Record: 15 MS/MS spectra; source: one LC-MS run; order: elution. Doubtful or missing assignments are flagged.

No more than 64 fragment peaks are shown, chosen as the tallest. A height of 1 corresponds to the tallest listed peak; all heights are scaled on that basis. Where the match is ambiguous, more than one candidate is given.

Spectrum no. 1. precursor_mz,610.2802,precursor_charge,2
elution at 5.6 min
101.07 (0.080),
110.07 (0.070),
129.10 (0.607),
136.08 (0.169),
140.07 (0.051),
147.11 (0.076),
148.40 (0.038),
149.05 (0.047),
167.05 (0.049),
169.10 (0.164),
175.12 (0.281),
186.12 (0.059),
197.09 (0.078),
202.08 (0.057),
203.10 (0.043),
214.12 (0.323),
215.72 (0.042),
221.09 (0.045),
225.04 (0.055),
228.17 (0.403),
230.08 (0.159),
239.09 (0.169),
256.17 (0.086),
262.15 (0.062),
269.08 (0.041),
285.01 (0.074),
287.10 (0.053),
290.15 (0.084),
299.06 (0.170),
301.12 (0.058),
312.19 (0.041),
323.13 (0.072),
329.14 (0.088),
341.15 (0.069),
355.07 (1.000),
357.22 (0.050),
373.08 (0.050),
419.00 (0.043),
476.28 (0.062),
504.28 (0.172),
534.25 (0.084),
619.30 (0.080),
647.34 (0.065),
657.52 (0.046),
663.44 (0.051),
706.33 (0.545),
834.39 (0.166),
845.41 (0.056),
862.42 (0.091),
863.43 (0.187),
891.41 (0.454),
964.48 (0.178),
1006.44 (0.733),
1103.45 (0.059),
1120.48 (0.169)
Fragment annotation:
101.07 Imm-Q
175.12 y1
186.12 a2
197.09 b2-17
214.12 b2
287.10 internal NDG
290.15 y2
329.14 b3
504.28 y4
619.30 y5
706.33 y6
834.39 y7
891.41 y8
1006.44 y9
1103.45 y10-17
1120.48 y10
Best candidate: VNDGQSDTIS[Formyl]R
Conf.: weak
Competing matches: VNDGQSDT[Formyl]ISR - very weak
Localization is not certain.

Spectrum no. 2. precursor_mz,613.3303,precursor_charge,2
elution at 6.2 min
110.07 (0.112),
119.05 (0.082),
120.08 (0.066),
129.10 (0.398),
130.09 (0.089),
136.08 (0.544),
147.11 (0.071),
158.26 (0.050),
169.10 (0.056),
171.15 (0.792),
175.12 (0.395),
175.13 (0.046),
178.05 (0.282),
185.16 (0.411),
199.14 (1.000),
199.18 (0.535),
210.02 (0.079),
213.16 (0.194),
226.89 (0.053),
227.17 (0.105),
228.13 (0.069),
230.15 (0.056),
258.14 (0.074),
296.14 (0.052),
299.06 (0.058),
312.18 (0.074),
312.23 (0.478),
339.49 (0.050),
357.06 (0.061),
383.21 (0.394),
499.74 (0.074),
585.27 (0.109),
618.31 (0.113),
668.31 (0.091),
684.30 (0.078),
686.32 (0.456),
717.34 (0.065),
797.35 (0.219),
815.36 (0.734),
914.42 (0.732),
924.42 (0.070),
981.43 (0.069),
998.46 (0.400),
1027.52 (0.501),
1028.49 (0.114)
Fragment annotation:
110.07 Imm-H
171.15 a2
175.12 y1
185.16 internal VI-28
199.14 b2
213.16 internal VI
312.23 b3
383.21 y3
585.27 y5
668.31 y6-18
686.32 y6
797.35 y7-18
815.36 y7
914.42 y8
1027.52 y9
Best candidate: VVIVETSDHAR
Conf.: very strong
Mods: none
Backbone bonds with an ion: 7 of 10
Termini: one end was not made by the enzyme

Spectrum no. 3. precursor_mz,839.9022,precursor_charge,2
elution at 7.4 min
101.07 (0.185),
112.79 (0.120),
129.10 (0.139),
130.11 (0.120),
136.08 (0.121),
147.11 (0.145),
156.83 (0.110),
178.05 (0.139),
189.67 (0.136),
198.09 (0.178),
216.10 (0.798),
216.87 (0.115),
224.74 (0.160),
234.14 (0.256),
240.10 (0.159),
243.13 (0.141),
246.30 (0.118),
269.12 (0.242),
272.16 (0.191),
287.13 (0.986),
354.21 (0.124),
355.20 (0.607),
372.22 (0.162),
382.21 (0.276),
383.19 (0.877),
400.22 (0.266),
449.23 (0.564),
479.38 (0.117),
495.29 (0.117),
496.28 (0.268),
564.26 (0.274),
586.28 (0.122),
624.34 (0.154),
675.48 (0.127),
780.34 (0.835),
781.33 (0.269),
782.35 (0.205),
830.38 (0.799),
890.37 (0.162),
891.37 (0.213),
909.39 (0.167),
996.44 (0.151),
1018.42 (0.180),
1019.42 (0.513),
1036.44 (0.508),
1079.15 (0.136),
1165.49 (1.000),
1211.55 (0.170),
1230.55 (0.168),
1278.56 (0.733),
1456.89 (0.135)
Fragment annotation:
101.07 a1
129.10 y1-18
147.11 y1
198.09 b2-18
216.10 b2
234.14 y2
243.13 internal LE
269.12 b3-18
272.16 internal SAL
287.13 b3
372.22 a4
382.21 b4-18
383.19 b4-17
400.22 b4
449.23 y4
495.29 b5-18
496.28 b5-17
564.26 y5
624.34 b6-18
780.34 y7
830.38 prec-18^2
890.37 y8-18
891.37 y8-17
1019.42 y9-17
1036.44 y9
1165.49 y10
1211.55 b11-18
1278.56 y11
Best candidate: QSALLEQQSEDSQSK selected as M+1
Conf.: very strong
Mods: none
Backbone bonds with an ion: 10 of 14

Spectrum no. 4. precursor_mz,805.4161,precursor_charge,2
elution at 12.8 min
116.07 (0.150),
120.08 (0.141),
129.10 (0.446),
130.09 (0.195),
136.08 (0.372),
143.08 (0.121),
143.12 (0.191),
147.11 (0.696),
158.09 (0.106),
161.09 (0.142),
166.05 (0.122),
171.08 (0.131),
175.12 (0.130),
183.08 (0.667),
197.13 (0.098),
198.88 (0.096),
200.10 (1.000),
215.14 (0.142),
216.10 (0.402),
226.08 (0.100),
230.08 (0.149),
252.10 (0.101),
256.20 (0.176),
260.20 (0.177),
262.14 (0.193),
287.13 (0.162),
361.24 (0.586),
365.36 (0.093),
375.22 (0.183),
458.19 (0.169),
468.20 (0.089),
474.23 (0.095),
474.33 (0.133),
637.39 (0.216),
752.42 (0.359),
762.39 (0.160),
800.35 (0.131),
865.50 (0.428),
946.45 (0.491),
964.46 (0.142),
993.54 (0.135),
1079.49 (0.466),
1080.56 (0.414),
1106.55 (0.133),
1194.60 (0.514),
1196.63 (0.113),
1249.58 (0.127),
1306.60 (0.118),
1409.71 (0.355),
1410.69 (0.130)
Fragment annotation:
129.10 y1-18
130.09 y1-17
136.08 Imm-Y
147.11 y1
183.08 b2-17
197.13 internal IT-18
200.10 b2
215.14 internal IT
216.10 internal QS
260.20 y2
287.13 b3
361.24 y3
474.33 y4
637.39 y5
752.42 y6
865.50 y7
1409.71 y12
Best candidate: AQSQNSQLDYITIK selected as M+1
Conf.: very strong
Mods: none
Backbone bonds with an ion: 9 of 13

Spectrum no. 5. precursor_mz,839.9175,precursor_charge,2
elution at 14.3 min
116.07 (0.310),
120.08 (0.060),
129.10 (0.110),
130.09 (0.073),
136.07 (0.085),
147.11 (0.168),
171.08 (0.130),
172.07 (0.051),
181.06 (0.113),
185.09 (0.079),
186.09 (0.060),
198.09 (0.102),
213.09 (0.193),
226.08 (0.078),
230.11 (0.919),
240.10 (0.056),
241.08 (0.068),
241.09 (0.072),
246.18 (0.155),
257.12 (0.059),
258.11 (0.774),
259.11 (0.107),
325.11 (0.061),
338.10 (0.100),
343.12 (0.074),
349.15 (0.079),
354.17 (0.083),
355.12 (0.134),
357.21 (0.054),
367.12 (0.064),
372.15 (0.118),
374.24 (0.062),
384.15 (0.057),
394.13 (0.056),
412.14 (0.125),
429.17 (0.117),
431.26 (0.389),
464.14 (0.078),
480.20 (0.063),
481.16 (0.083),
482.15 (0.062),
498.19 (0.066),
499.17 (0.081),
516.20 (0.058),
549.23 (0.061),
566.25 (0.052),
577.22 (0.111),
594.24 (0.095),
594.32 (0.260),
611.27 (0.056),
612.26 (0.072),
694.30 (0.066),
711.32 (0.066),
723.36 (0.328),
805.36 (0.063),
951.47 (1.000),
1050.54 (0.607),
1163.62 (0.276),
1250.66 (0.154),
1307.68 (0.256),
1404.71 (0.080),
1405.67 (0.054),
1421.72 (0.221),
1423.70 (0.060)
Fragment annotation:
129.10 y1-18
130.09 y1-17
136.07 Imm-Y
147.11 y1
172.07 internal NG
186.09 internal GQ
230.11 a2
240.10 b2-18
241.08 b2-17
246.18 y2
258.11 b2
349.15 internal YGQ
355.12 b3-17
357.21 y3-17
372.15 b3
374.24 y3
412.14 b4-17
429.17 b4
431.26 y4
498.19 b5-18
499.17 b5-17
516.20 b5
594.32 y5
611.27 b6-18
612.26 b6-17
711.32 b7-17
723.36 y6
951.47 y8
1050.54 y9
1163.62 y10
1250.66 y11
1307.68 y12
1421.72 y13
Best candidate: NE[Methyl]NGSLVLDEYGQVK
Conf.: strong
Mods: methylation on E2
Backbone bonds with an ion: 12 of 14

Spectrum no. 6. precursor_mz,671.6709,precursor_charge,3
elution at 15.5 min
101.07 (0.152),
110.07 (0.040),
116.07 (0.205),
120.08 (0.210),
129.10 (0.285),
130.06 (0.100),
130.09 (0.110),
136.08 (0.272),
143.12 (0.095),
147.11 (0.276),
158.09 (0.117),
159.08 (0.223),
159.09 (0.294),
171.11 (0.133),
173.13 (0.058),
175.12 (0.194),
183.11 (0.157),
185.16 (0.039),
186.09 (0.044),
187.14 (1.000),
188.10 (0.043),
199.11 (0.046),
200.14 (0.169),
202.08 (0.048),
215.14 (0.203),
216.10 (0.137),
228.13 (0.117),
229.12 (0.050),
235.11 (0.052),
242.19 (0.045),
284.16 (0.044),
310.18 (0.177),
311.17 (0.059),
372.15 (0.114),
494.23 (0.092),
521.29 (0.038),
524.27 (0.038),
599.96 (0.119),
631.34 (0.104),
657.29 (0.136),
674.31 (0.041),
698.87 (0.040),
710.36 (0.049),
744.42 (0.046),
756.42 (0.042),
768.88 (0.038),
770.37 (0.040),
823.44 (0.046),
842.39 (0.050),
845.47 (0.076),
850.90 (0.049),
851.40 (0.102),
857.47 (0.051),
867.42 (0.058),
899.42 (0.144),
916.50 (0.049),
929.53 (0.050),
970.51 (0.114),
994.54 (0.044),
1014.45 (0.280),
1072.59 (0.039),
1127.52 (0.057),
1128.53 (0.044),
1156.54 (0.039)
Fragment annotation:
110.07 Imm-H
129.10 y1-18
130.09 y1-17
136.08 Imm-Y
147.11 y1
159.09 Imm-W
187.14 a2
215.14 b2
310.18 y2
599.96 y15^3
756.42 y6
842.39 y14-17^2
850.90 y14^2
851.40 y14^2 M+1
857.47 y7
899.42 y15^2
994.54 y8
Best candidate: TLPTNSM[Oxidation]AWHTLGYIYK selected as M+1
Conf.: strong
Mods: oxidation on M7
Backbone bonds with an ion: 7 of 16

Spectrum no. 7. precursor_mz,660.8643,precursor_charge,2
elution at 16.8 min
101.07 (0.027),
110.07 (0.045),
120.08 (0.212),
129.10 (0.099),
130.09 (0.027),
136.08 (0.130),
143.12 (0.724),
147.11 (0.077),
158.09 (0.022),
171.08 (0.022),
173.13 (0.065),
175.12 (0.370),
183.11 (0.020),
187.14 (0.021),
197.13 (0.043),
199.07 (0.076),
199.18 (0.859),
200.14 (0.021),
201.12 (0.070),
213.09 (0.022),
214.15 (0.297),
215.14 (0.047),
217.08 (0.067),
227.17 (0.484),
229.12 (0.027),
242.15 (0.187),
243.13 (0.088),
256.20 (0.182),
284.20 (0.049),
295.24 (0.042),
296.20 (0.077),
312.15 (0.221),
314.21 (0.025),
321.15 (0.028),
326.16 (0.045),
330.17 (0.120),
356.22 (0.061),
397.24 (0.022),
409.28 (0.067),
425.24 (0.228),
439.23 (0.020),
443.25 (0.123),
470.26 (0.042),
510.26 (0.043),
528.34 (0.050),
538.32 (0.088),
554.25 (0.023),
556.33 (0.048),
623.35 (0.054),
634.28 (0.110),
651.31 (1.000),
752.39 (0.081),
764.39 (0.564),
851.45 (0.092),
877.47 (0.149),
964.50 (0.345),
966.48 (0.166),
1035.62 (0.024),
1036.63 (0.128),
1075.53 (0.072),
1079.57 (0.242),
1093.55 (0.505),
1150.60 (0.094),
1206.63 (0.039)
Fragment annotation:
136.08 Imm-Y
158.09 y1-17
173.13 internal SI-28
175.12 y1
183.11 internal SI-18
199.07 internal ES-18
199.18 a2
201.12 internal SI
215.14 internal LE-28
217.08 internal ES
227.17 b2
243.13 internal LE
296.20 internal SII-18
312.15 internal LES-18
314.21 internal SII
326.16 y5^2
330.17 internal LES
356.22 b3
425.24 b4-18
443.25 b4
528.34 a5
538.32 b5-18
554.25 y4
556.33 b5
634.28 y5-17
651.31 y5
764.39 y6
877.47 y7
964.50 y8
1075.53 y9-18
1093.55 y9
1206.63 y10
Best candidate: LLESIIPYTDR selected as M+1
Conf.: very strong
Mods: none
Backbone bonds with an ion: 8 of 10

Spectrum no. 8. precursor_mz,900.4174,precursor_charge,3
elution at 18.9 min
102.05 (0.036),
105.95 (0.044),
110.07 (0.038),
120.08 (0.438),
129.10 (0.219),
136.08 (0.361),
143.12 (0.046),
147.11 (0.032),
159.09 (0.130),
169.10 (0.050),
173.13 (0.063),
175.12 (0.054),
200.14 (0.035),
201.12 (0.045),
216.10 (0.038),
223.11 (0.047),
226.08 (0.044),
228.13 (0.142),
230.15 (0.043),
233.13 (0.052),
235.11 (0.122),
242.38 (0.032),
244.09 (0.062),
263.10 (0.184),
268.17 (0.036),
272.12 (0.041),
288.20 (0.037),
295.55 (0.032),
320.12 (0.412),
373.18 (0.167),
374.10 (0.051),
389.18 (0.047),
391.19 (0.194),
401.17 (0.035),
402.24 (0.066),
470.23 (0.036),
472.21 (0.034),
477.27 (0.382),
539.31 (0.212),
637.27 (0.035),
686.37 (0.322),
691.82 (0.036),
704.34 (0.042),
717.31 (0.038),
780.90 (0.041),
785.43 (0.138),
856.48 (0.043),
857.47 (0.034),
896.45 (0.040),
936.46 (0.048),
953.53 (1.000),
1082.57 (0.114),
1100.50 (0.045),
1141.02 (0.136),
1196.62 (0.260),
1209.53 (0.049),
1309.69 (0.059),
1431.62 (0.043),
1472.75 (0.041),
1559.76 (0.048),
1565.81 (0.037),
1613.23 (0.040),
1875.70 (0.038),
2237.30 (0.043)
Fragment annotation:
102.05 Imm-E
110.07 Imm-H
120.08 Imm-F
136.08 Imm-Y
169.10 internal PA
173.13 internal LS-28
175.12 y1
200.14 internal LN-28
201.12 internal LS
216.10 internal NE-28
226.08 internal NE-18
228.13 internal LN
235.11 a2
244.09 internal NE
263.10 b2
268.17 internal PAV
272.12 internal DGV
288.20 y2
320.12 b3
391.19 internal YLN
401.17 internal DGVE
402.24 y3
477.27 y8^2
539.31 y4
686.37 y5
785.43 y6
856.48 y7
936.46 y16-17^2
953.53 y8
1082.57 y9
1196.62 y10
1309.69 y11
1472.75 y12
Best candidate: FDGVEDM[Oxidation]SELSYLNEPAVFHNLR selected as M+1
Conf.: very strong
Mods: oxidation on M7
Backbone bonds with an ion: 14 of 22

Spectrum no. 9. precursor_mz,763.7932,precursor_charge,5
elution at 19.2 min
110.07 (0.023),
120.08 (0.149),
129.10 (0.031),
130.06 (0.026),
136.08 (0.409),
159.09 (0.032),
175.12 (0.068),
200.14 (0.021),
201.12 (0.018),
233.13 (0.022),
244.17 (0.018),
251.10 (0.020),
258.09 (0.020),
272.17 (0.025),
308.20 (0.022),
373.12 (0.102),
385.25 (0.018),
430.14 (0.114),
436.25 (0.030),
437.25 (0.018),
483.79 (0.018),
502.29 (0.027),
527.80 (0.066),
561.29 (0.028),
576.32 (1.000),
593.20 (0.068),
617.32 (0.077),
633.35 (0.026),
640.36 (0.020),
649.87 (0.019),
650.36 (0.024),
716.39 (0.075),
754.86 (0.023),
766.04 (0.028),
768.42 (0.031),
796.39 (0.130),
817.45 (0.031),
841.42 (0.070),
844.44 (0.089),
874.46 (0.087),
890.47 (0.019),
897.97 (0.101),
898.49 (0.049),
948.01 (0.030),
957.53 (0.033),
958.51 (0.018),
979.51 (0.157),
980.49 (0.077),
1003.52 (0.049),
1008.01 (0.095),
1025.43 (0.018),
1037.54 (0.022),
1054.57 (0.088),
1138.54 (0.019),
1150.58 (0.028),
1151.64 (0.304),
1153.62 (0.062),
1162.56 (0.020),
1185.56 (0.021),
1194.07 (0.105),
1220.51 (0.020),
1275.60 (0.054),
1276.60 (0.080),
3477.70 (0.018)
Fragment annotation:
110.07 Imm-H
136.08 Imm-Y
159.09 Imm-W
175.12 y1
258.09 internal PC[Carbamidomethyl]
308.20 internal IPP
373.12 internal PC[Carbamidomethyl]D
430.14 internal GPC[Carbamidomethyl]D
436.25 internal PPIQ
483.79 b9^2
502.29 y4
527.80 y9^2
561.29 b15^3
576.32 y10^2
617.32 y5
716.39 y6
796.39 b21^3
841.42 b15^2
844.44 y7
897.97 b16^2
957.53 y8
979.51 b17^2
1008.01 b18^2
1054.57 y9
1151.64 y10
1185.56 b21-17^2
1194.07 b21^2
1275.60 b22^2
Best candidate: KGTTTIVHKPGDLWM[Oxidation]IYGPC[Carbamidomethyl]DYIPPIQVDVVER selected as M+1
Conf.: strong
Mods: oxidation on M15 and carbamidomethylation on C20
Backbone bonds with an ion: 15 of 32

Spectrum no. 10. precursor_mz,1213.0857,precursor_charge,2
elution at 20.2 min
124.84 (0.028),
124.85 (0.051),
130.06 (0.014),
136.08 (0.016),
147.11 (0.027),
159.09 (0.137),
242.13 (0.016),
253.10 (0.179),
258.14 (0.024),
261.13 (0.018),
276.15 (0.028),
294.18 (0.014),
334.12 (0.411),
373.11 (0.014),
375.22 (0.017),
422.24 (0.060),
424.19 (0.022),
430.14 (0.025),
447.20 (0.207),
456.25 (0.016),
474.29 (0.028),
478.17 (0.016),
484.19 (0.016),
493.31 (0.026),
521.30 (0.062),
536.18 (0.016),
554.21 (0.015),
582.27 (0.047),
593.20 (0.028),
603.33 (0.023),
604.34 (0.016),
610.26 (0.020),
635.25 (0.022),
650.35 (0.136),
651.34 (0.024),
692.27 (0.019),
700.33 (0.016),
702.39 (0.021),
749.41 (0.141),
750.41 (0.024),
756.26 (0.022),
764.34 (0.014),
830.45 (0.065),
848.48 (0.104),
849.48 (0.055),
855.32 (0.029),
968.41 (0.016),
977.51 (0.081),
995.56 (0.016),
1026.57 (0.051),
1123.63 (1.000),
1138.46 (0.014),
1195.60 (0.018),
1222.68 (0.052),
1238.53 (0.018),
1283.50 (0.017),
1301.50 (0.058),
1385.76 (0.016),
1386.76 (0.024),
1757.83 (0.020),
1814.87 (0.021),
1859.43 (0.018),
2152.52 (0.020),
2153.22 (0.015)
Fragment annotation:
136.08 Imm-Y
147.11 y1
159.09 Imm-W
258.14 y2-18
261.13 internal M[Oxidation]I
276.15 y2
294.18 internal VPP
334.12 b2
373.11 internal PC[Carbamidomethyl]D
375.22 y3
422.24 internal PPVQ
424.19 internal M[Oxidation]IY
430.14 internal GPC[Carbamidomethyl]D
447.20 b3
474.29 y4
478.17 internal YGPC[Carbamidomethyl]
521.30 internal PPVQV
536.18 internal PC[Carbamidomethyl]DY
582.27 a4
603.33 y5
610.26 b4
635.25 internal PC[Carbamidomethyl]DYV
702.39 y6
764.34 b6
830.45 y7
1026.57 y9
1123.63 y10
1138.46 b9-64
1222.68 y11
1283.50 b10-18
1301.50 b10
1385.76 y12
1386.76 y12 M+1
1757.83 y15
1814.87 y16
Best candidate: WM[Oxidation]IYGPC[Carbamidomethyl]DYVPPVQVEVVEK selected as M+1
Conf.: strong
Competing matches: W[Oxidation]MIYGPC[Carbamidomethyl]DYVPPVQVEVVEK selected as M+1 - very weak
Localization is not certain.
Mods: oxidation on M2 and carbamidomethylation on C7
Backbone bonds with an ion: 16 of 19

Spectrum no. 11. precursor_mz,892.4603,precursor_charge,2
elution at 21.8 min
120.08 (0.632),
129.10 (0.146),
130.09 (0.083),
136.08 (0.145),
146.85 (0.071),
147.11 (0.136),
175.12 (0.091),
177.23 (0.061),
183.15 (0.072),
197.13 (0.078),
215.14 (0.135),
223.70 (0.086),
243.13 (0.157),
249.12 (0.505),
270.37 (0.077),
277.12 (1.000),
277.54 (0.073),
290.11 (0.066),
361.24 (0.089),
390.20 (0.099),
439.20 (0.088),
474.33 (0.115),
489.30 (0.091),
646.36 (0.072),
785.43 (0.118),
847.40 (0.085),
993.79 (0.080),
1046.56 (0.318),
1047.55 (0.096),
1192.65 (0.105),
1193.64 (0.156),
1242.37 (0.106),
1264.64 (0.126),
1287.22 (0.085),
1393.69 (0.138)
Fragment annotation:
120.08 Imm-F
129.10 y1-18
130.09 y1-17
147.11 y1
197.13 internal LT-18
215.14 internal LT
243.13 internal EI
249.12 a2
277.12 b2
361.24 y3
390.20 b3
474.33 y4
1046.56 y9
1193.64 y10
Best candidate: FEIEAFTDENILTLK selected as M+1
Conf.: very strong
Mods: none
Backbone bonds with an ion: 7 of 14

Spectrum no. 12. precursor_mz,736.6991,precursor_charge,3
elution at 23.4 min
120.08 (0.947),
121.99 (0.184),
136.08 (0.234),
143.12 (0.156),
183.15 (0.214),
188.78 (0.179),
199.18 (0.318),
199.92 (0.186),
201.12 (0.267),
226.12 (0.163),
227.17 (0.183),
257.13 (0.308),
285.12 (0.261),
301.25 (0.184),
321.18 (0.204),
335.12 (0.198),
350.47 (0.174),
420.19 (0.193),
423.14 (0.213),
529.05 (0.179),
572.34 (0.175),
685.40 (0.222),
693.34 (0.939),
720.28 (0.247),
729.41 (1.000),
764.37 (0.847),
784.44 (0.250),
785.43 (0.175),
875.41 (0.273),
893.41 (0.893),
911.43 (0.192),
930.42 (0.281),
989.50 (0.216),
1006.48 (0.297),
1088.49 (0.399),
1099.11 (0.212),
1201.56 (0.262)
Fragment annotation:
321.18 y3
693.34 y7
764.37 y8
875.41 y9-18
893.41 y9
1006.48 y10
1088.49 b10
1201.56 b11
Best candidate: ASPISM[Oxidation]ELQDLIEAGSDISSK selected as M+1
Conf.: strong
Mods: oxidation on M6
Backbone bonds with an ion: 6 of 20

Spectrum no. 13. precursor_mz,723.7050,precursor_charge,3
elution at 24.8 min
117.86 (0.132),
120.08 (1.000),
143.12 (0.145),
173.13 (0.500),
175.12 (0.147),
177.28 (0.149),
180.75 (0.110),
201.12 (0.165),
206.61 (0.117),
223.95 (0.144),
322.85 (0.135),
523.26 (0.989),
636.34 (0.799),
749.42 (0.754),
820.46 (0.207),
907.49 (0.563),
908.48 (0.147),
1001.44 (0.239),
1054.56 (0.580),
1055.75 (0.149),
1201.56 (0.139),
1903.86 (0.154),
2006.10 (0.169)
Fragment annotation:
120.08 Imm-F
173.13 a2
175.12 y1
201.12 b2
523.26 y4
636.34 y5
749.42 y6
820.46 y7
907.49 y8
1001.44 b9
1054.56 y9
Best candidate: TVNNELDSQIFSAILSFNR selected as M+1
Conf.: very strong
Mods: none
Backbone bonds with an ion: 9 of 18

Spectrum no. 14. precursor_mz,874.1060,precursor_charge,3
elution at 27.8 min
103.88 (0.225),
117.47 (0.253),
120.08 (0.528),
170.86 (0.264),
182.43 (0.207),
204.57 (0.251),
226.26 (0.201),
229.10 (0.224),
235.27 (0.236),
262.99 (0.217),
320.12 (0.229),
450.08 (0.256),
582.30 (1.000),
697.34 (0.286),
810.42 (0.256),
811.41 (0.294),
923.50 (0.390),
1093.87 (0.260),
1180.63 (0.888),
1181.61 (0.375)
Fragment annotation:
120.08 Imm-F
320.12 internal GFD
582.30 y5
697.34 y6
810.42 y7
923.50 y8
1180.63 y11
Best candidate: GTGFDWATAEALAFGSLLLDGNHVR selected as M+2
Conf.: weak

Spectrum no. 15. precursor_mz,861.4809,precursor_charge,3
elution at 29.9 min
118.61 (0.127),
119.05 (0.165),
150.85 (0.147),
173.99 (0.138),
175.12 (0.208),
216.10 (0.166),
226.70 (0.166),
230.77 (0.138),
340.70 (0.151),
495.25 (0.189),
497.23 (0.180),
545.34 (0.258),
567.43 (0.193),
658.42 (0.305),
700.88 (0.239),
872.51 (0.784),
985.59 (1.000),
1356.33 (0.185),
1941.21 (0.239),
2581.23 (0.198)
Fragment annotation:
175.12 y1
545.34 y5
658.42 y6
872.51 y8
985.59 y9
Best candidate: TTASVAPNDVLIDANILDVISGILR selected as M+2
Conf.: weak

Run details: Organisms in this study: Dictyostelium discoideum and Salmonella enterica subsp. enterica serovar Typhimurium str. 14028S. Recorded for this sample: fraction: gel slice 3. The proteins underwent trypsin digestion. Mass spectrometer Q Exactive, fragmentation HCD.